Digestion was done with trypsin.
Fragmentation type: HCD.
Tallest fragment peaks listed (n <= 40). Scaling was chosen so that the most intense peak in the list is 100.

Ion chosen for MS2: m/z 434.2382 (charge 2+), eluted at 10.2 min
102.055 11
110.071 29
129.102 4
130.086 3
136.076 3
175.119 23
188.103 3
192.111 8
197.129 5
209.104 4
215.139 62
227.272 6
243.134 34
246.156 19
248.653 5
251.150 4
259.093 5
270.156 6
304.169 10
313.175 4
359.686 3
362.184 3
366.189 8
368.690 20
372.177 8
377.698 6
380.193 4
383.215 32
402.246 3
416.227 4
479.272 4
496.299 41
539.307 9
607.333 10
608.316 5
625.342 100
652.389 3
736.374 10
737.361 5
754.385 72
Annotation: 175.119: y1 +R | 246.156: y2 +A | 383.215: y3 +H | 496.299: y4 +L | 248.653: y4++ | 625.342: y5 +E | 313.175: y5++ | 754.385: y6 +E | 377.698: y6++ | 243.134: b2 +LE | 372.177: b3 +E | 366.189: y3-NH3 | 479.272: y4-NH3 | 607.333: y5-H2O | 608.316: y5-NH3 | 304.169: y5-H2O++ | 736.374: y6-H2O | 737.361: y6-NH3 | 368.690: y6-H2O++ | 215.139: a2 | 209.104: internal-HA | 251.150: internal-LH | 259.093: internal-EE | 362.184: internal-ELH-H2O | 380.193: internal-ELH | 102.055: immonium E | 110.071: immonium H
Putative peptide: LEELHAR
Estimated confidence: 0.99
Modified residues: none | Elemental formula: C37H62N12O12 | Monoisotopic mass: 866.4610 Da | Precursor error: +1.0 ppm | Share of listed intensity explained: 90%